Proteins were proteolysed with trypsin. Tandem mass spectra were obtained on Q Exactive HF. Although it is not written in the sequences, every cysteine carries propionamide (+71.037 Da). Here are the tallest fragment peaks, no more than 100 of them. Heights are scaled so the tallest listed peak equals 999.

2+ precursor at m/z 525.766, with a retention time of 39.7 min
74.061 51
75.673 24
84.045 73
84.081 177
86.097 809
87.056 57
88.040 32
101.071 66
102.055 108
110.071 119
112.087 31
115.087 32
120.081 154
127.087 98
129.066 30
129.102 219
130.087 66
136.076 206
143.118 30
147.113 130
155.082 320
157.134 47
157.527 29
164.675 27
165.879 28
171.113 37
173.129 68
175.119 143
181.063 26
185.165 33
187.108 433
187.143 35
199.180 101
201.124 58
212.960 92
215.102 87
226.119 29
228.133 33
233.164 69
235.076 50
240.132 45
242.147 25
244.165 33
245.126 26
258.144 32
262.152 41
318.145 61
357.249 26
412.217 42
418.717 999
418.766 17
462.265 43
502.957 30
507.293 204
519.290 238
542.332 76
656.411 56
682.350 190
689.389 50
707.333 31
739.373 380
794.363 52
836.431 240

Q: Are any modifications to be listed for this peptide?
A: No.

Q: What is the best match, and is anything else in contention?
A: DVPGYGSLSR
Assignment confidence: 99%

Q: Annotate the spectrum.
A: 86.097 immonium L/I, 88.040 a(1), 112.087 immonium R-NH3, 127.087 PG-CO internal, 136.076 immonium Y, 155.082 PG internal, 173.129 SL-CO internal, 175.119 y(1), 187.108 a(2), 201.124 SL internal, 215.102 b(2), 240.132 GSL-H2O internal, 245.126 y(2)-NH3, 258.144 GSL internal, 262.152 y(2), 318.145 PGY internal, 418.717 y(8)^2, 462.265 y(4), 519.290 y(5), 682.350 y(6), 739.373 y(7), 836.431 y(8)

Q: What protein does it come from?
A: ARVCF delta catenin family member (ARVCF, A0A3Q1LPQ8), residues 205 to 214.

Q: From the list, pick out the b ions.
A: b2.